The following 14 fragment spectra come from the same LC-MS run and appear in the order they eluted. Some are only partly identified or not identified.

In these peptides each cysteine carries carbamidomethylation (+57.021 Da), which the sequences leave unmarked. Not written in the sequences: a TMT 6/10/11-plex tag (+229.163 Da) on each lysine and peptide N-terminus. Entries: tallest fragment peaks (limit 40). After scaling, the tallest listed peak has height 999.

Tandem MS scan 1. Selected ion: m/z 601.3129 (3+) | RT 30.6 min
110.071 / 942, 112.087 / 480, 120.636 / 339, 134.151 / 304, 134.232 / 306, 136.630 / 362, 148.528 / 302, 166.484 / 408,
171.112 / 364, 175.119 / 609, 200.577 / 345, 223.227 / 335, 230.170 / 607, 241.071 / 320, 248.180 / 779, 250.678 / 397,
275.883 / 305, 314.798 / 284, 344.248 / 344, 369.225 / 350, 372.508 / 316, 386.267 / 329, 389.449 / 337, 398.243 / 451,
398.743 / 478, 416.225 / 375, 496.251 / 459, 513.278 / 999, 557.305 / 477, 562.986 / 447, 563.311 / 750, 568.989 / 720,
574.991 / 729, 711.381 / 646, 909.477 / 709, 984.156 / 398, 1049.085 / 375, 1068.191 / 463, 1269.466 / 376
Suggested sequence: RRSPS(ph)PTPTPGPSR [80%]; RRS(ph)PSPTPTPGPSR [5%]
Too few site-determining ions to place the modification firmly.
Protein: Histone H3-like centromeric protein A (CENPA, P49450); Location: 15-28; Measured neutral mass: 1800.917 Da
Peaks accounted for (top candidate):
R-NH3 immonium: 112.087
y1: 175.119
whole tag: 230.170
b1: 386.267
b5-H3PO4(2+): 398.243
y4: 416.225
y5-NH3: 496.251
y5: 513.278
y7: 711.381
y9: 909.477

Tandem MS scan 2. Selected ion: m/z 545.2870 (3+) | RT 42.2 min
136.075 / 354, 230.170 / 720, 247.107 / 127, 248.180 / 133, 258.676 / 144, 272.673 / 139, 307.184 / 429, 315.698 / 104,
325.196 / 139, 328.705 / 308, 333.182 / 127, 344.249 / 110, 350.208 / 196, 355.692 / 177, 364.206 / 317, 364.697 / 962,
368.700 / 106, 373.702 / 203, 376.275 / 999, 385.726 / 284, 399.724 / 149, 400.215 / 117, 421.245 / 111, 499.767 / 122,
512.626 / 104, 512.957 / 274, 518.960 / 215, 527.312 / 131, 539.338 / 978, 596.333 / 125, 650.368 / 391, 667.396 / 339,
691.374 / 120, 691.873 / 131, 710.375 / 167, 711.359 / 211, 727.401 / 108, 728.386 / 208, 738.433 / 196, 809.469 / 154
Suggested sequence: RTGS(ph)NAAQYK [95%]
Formula: C61[13C]8H115N18[15N]2O23P; Protein: Actin filament-associated protein 1 (AFAP1, Q8N556); Location: 545-554; Measured neutral mass: 1632.839 Da
Peaks accounted for:
Y immonium: 136.075
whole tag: 230.170
b3(2+): 272.673
b4-H3PO4(2+): 307.184
b5-H3PO4(2+): 364.206
y1: 376.275
b6-H3PO4(2+): 399.724
precursor-H3PO4(3+): 512.626
b3-NH3: 527.312
y2: 539.338
y3-NH3: 650.368
y3: 667.396
b5-H3PO4: 727.401
y4: 738.433
y5: 809.469

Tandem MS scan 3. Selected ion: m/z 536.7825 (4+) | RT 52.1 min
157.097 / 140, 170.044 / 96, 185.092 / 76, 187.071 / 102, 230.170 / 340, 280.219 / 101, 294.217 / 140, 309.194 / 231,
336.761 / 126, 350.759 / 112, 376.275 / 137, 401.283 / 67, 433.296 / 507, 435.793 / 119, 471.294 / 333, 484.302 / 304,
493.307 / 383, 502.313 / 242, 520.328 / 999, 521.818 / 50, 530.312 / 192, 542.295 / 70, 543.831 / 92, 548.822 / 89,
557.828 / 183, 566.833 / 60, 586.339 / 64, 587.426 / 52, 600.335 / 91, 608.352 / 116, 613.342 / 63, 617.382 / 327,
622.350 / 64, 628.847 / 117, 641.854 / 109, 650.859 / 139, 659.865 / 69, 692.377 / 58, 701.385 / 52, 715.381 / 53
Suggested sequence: KLTS(ph)DEEGEPSGK [90%]; KLT(ph)SDEEGEPSGK [10%]
Too few site-determining ions to place the modification firmly.
Formula: C80[13C]12H154N18[15N]3O34P; Protein: RNA polymerase-associated protein LEO1 (LEO1, Q8WVC0); Location: 627-639; Measured neutral mass: 2143.101 Da
Peaks accounted for (top candidate):
PS-CO internal: 157.097
PS internal: 185.092
EG internal: 187.071
whole tag: 230.170
b1(2+): 294.217
y4(2+): 309.194
b2(2+): 350.759
y1: 376.275
b3(2+): 401.283
y2: 433.296
b4-H3PO4(2+): 435.793
b5-H3PO4(2+): 493.307
y3-H2O: 502.313
y3: 520.328
b5(2+): 542.295
b6-H3PO4(2+): 557.828
b1: 587.426
y4: 617.382
b7-H3PO4(2+): 622.350
b8-H3PO4(2+): 650.859
b9-H3PO4(2+): 715.381

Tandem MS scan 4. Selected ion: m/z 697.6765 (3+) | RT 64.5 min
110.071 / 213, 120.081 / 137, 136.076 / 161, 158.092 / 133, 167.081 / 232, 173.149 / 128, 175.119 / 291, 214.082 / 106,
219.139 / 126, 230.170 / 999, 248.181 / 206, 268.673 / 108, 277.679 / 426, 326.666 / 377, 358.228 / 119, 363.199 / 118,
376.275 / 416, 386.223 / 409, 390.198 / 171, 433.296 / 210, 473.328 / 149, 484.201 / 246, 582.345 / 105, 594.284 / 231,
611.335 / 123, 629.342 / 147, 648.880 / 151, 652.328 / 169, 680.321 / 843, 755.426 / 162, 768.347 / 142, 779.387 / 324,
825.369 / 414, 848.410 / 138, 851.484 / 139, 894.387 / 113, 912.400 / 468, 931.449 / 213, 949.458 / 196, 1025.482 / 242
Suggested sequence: SS(ph)PVVSTVLSGSSGSSSTR [85%]; S(ph)SPVVSTVLSGSSGSSSTR [10%]
Too few site-determining ions to place the modification firmly.
Formula: C79[13C]4H145N23[15N]O36P; Protein: Protein transport protein Sec24B (SEC24B, O95487); Location: 310-328; Measured neutral mass: 2090.008 Da
Peaks accounted for (top candidate):
y1-NH3: 158.092
y1: 175.119
whole tag: 230.170
y3: 363.199
b2-H3PO4: 386.223
b2: 484.201
b4-H3PO4: 582.345
y6: 594.284
a4: 652.328
b4: 680.321
y8: 768.347
b5: 779.387
y9: 825.369
b6-H2O: 848.410
y10-H2O: 894.387
y10: 912.400
b7-H2O: 949.458
y11: 1025.482

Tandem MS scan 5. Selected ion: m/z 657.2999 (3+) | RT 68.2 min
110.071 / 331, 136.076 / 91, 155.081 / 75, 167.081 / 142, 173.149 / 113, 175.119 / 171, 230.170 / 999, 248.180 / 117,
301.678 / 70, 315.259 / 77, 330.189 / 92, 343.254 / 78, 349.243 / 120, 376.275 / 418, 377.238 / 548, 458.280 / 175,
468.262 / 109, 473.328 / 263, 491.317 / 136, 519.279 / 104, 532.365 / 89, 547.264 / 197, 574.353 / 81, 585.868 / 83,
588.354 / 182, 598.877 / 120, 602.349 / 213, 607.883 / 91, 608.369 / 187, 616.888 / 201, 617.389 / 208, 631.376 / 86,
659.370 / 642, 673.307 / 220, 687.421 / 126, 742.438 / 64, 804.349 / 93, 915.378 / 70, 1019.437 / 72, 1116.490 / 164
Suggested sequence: FPQGPPSQMGS(ph)PMGSR [98%]
Formula: C78[13C]4H130N22[15N]O27PS2; Protein: Paraspeckle component 1 (PSPC1, Q8WXF1); Location: 467-482; Measured neutral mass: 1968.878 Da
Peaks accounted for:
y1: 175.119
whole tag: 230.170
a1: 349.243
b1: 377.238
y5: 547.264
a3: 574.353
b3: 602.349
a4: 631.376
b4: 659.370
y7-H3PO4: 673.307
y8-H3PO4: 804.349
y10-H3PO4: 1019.437
y11-H3PO4: 1116.490

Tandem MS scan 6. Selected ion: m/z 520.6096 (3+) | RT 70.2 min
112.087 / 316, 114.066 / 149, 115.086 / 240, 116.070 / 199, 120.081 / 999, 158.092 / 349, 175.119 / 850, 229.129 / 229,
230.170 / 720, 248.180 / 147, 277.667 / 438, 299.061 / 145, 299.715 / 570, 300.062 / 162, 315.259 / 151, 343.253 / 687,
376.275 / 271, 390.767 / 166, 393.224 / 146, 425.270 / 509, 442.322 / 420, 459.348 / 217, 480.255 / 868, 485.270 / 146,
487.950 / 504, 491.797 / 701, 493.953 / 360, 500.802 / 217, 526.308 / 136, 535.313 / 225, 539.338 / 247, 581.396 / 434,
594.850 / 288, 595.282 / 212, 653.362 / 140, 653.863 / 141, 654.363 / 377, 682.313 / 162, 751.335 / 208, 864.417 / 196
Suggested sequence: LVRLS(ph)SDSFAR [98%]
Formula: C62[13C]4H112N18[15N]O22P; Protein: Bcl-2-like protein 12 (BCL2L12, Q9HB09); Location: 154-164; Measured neutral mass: 1558.807 Da
Peaks accounted for:
R-NH3 immonium: 112.087
F immonium: 120.081
y1-NH3: 158.092
y1: 175.119
y2-NH3: 229.129
whole tag: 230.170
b3(2+): 299.715
a1: 315.259
b1: 343.253
b5-H3PO4(2+): 390.767
y3: 393.224
b2: 442.322
y4: 480.255
precursor-H3PO4(3+): 487.950
b7-H3PO4(2+): 491.797
b8-H3PO4(2+): 535.313
b3-NH3: 581.396
y5: 595.282
y6: 682.313
y7-H3PO4: 751.335
y8-H3PO4: 864.417

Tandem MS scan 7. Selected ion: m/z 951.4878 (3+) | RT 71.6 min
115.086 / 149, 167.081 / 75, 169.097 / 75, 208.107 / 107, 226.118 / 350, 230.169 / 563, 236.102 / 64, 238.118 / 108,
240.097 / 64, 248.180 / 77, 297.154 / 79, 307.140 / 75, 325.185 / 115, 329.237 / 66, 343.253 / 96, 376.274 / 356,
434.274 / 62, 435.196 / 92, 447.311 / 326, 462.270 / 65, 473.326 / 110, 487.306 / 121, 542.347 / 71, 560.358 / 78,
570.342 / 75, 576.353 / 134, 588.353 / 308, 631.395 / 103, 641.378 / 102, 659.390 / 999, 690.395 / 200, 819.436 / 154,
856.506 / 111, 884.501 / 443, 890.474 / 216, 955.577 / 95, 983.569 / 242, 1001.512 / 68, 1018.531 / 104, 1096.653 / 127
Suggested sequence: LGSTAPQVLSTSS(ph)PAQQAENEAK [60%]; LGSTAPQVLSTS(ph)SPAQQAENEAK [15%]; LGSTAPQVLS(ph)TSSPAQQAENEAK [15%]; LGSTAPQVLST(ph)SSPAQQAENEAK [10%]
Too few site-determining ions to place the modification firmly.
Protein: NSFL1 cofactor p47 (NSFL1C, Q9UNZ2); Location: 260-282; Measured neutral mass: 2851.442 Da
Peaks accounted for (top candidate):
AP internal: 169.097
PQ internal: 226.118
whole tag: 230.169
APQ internal: 297.154
PQV internal: 325.185
b1: 343.253
y1: 376.274
y2: 447.311
b3: 487.306
a4: 560.358
b4-H2O: 570.342
y3: 576.353
b4: 588.353
a5: 631.395
b5-H2O: 641.378
b5: 659.390
y4: 690.395
y5: 819.436
a7: 856.506
b7: 884.501
y6: 890.474
a8: 955.577
b8: 983.569
y7-NH3: 1001.512
y7: 1018.531
b9: 1096.653

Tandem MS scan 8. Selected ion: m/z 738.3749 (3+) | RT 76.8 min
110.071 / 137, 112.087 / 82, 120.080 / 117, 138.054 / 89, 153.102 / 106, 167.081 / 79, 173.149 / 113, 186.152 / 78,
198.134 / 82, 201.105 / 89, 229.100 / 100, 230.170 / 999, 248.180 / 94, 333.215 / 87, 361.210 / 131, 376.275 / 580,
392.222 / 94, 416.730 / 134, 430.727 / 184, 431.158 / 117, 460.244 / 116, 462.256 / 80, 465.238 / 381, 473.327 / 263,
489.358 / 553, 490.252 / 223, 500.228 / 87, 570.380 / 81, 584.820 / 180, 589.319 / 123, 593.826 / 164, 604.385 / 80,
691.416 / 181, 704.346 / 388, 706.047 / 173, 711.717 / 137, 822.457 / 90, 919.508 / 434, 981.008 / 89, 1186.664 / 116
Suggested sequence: MEVDRS(ph)PGLPMSDLK [99%]
Formula: C86[13C]8H160N21[15N]2O31PS2; Protein: Myosin phosphatase Rho-interacting protein (MPRIP, Q6WCQ1); Location: 614-628; Measured neutral mass: 2212.103 Da
Peaks accounted for:
R-NH3 immonium: 112.087
PM-CO internal: 201.105
PM internal: 229.100
whole tag: 230.170
a1: 333.215
b1: 361.210
y1: 376.275
b5(2+): 430.727
PMSD internal: 431.158
a2: 462.256
b6-H3PO4(2+): 465.238
y2: 489.358
b2: 490.252
b3: 589.319
y3: 604.385
y4: 691.416
b4: 704.346
y5: 822.457
y6: 919.508
y9: 1186.664

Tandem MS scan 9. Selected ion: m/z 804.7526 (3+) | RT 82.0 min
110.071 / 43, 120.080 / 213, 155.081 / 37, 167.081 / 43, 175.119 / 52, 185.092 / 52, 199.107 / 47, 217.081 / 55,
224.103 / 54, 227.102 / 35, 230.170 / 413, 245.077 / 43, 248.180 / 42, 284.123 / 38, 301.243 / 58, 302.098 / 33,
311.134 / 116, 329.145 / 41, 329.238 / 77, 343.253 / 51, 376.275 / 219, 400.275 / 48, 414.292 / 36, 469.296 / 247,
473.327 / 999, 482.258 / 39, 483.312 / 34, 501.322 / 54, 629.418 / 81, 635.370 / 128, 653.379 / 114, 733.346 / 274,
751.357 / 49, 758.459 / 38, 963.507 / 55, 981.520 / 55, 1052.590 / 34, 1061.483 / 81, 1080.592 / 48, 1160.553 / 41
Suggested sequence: VAS(ph)PSPSGSVLFTDEGVPK [98%]
Formula: C99[13C]8H173N22[15N]2O36P; Protein: Isoform 2 of NADH dehydrogenase [ubiquinone] flavoprotein 3, mitochondrial (NDUFV3, P56181-2); Location: 96-114; Measured neutral mass: 2411.236 Da
Peaks accounted for:
F immonium: 120.080
PS-H2O internal: 167.081
PS internal: 185.092
TD internal: 217.081
whole tag: 230.170
DE internal: 245.077
a1: 301.243
DEG internal: 302.098
SPSG internal: 329.145
b1: 329.238
y1: 376.275
b2: 400.275
b3-H3PO4: 469.296
y2: 473.327
y4: 629.418
b5-H3PO4: 653.379
b5-H2O: 733.346
b5: 751.357
y5: 758.459
b9-H3PO4: 981.520
b9-H2O: 1061.483
b10-H3PO4: 1080.592
b10-H2O: 1160.553

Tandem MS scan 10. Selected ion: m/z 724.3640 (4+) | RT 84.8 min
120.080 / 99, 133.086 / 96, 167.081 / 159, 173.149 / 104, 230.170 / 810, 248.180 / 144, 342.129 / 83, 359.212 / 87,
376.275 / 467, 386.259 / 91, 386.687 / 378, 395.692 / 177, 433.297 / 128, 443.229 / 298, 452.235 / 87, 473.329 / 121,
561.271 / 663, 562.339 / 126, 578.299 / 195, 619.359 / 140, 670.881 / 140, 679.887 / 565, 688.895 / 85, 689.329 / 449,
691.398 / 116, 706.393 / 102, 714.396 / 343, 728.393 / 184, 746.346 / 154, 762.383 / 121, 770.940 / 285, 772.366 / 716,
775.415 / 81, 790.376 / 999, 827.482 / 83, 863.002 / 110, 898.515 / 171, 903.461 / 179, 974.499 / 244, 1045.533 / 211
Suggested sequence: ESDQTLAALLS(ph)PKES(ph)SGGEK [95%]
Formula: C109[13C]12H205N26[15N]3O47P2; Protein: Protein SON (SON, P18583); Location: 1687-1706; Measured neutral mass: 2893.427 Da
Peaks accounted for:
whole tag: 230.170
b1: 359.212
y1: 376.275
b3: 561.271
y3: 562.339
y4: 619.359
y9-H3PO4(2+): 679.887
b4: 689.329
y5: 706.393
a5: 762.383
b5-H2O: 772.366
y6-H3PO4: 775.415
b5: 790.376
b6: 903.461
b7: 974.499
b8: 1045.533

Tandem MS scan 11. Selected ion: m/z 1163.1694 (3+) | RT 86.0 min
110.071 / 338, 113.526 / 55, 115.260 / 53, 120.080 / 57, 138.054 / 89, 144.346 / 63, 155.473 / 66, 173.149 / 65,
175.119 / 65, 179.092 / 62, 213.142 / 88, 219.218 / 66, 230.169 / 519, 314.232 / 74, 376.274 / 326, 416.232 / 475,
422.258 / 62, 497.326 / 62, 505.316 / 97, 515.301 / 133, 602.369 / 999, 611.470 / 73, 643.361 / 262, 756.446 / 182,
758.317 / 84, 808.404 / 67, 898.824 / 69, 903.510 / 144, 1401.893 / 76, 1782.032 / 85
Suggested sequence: ADVQLFMDDDS(ph)YSHHS(ph)GLEYADPEK [15%]; ADVQLFMDDDSYSHHS(ph)GLEY(ph)ADPEK [15%]; ADVQLFMDDDSYS(ph)HHS(ph)GLEYADPEK [10%]; ADVQLFMDDDS(ph)YSHHSGLEY(ph)ADPEK [10%]
Too few site-determining ions to place the modification firmly.
Measured neutral mass: 3486.486 Da
Peaks accounted for (top candidate):
H immonium: 110.071
F immonium: 120.080
whole tag: 230.169
y1: 376.274
b2: 416.232
y2: 505.316
b3: 515.301
y3: 602.369
b4: 643.361
b5: 756.446
b6: 903.510

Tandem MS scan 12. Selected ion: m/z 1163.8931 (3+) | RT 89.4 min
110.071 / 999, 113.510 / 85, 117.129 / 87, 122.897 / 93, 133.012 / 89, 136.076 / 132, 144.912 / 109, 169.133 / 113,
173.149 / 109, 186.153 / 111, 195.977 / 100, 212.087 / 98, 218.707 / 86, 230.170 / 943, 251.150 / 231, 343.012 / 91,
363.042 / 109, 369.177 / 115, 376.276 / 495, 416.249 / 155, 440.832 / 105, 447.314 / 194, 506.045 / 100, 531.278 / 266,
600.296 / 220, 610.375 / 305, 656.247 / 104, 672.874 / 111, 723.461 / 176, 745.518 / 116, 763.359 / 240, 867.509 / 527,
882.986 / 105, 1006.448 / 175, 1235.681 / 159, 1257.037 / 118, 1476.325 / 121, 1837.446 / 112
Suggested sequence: WDS(ph)YENLSADGEVLHTQGPVDGSLYAK [90%]
Formula: C146[13C]8H232N35[15N]2O53P; Protein: Tensin-3 (TNS3, Q68CZ2); Location: 330-356; Measured neutral mass: 3488.657 Da
Peaks accounted for:
H immonium: 110.071
Y immonium: 136.076
whole tag: 230.170
LH internal: 251.150
GPVD internal: 369.177
y1: 376.276
b1: 416.249
y2: 447.314
b2: 531.278
b3-H3PO4: 600.296
y3: 610.375
y4: 723.461
b4-H3PO4: 763.359
y6: 867.509
b6-H3PO4: 1006.448
y10: 1235.681

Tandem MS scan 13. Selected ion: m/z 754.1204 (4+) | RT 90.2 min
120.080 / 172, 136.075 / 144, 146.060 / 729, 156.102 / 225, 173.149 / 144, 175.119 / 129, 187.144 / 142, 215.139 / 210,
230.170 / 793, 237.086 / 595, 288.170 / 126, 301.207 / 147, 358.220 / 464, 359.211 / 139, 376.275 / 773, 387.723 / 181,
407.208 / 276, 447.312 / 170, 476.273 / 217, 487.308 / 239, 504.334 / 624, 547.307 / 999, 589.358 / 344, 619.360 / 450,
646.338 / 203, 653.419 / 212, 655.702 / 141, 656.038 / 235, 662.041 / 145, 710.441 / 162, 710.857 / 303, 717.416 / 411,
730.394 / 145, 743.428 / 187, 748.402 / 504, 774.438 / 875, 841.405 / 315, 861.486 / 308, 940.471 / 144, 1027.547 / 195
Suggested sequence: M(ox)VIQGPSS(ph)PQGEAMVTDVLEDQK [70%]; M(ox)VIQGPS(ph)SPQGEAMVTDVLEDQK [20%]
Too few site-determining ions to place the modification firmly.
Protein: TP53-binding protein 1 (TP53BP1, Q12888); Location: 1107-1129; Measured neutral mass: 3012.452 Da
Peaks accounted for (top candidate):
whole tag: 230.170
y1: 376.275
b2: 476.273
y2-NH3: 487.308
y2: 504.334
b3: 589.358
y3: 619.360
b4-CH4SO: 653.419
b5-CH4SO: 710.441
b4: 717.416
y4-H2O: 730.394
y4: 748.402
b5: 774.438
y5: 861.486
b8-H3PO4: 1027.547

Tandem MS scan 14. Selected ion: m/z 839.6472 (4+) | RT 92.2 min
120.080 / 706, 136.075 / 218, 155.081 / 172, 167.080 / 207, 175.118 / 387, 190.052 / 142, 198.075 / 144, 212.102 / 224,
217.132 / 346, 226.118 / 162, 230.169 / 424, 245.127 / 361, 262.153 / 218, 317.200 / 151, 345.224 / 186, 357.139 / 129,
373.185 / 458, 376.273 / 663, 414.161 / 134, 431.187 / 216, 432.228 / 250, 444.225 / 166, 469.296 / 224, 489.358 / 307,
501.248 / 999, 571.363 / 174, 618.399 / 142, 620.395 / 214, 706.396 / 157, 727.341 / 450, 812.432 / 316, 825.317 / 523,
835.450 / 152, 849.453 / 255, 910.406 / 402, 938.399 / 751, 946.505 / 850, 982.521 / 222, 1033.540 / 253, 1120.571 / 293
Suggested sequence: SDS(ph)PEIPFQAAAGPSDGLDASSPGNSFVGLR [90%]
Formula: C139[13C]4H221N37[15N]O53P; Protein: TP53-binding protein 1 (TP53BP1, Q12888); Location: 1460-1490; Measured neutral mass: 3354.560 Da
Peaks accounted for:
F immonium: 120.080
GP internal: 155.081
y1: 175.118
PF-CO internal: 217.132
AGP internal: 226.118
whole tag: 230.169
PF internal: 245.127
b1: 317.200
y3: 345.224
GPSD internal: 357.139
PFQ internal: 373.185
b2: 432.228
PFQA internal: 444.225
b3-H3PO4: 501.248
b5-H3PO4: 727.341
b5: 825.317
y8: 849.453
a6: 910.406
b6: 938.399
y9: 946.505
y10: 1033.540
y11: 1120.571

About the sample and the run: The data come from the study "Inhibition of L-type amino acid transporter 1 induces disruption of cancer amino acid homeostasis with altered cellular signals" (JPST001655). Sample source (organism): Homo sapiens. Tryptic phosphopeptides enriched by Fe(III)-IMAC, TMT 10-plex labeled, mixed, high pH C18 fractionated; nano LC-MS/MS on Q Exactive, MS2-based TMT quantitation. Conditions of this sample: material: biliary tract cancer cells; strain: KKU-100; time: 15 min; extract: Fe(III)-IMAC phosphopeptide enrichment. The proteins were cleaved with trypsin. Acquisition instrument: Q Exactive.